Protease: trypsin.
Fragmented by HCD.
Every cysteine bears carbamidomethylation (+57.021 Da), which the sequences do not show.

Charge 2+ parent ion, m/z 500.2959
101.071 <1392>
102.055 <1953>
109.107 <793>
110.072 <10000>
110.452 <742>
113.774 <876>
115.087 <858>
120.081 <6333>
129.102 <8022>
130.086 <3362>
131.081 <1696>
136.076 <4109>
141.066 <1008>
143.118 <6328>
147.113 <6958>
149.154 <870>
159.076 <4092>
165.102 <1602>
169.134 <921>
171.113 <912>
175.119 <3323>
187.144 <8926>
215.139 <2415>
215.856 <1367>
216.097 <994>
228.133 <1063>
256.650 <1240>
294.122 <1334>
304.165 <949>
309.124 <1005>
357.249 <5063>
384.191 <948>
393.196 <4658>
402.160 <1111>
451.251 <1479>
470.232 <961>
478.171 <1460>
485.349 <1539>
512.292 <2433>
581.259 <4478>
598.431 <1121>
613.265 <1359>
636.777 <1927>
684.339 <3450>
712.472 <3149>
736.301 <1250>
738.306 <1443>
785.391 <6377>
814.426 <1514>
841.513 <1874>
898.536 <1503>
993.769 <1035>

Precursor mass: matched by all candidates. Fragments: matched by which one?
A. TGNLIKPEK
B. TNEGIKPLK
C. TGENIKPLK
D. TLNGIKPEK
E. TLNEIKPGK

Answer: C, TGENIKPLK.

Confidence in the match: 0.99
Annotation: 129.102 (y1-H2O), 147.113 (y1), 357.249 (y3), 159.076 (b2), 130.086 (y1-NH3), 712.472 (y6), 102.055 (Imm-E), 841.513 (y7), 131.081 (a2), 485.349 (y4), 898.536 (y8), 598.431 (y5), 402.160 (b4), 141.066 (b2-H2O)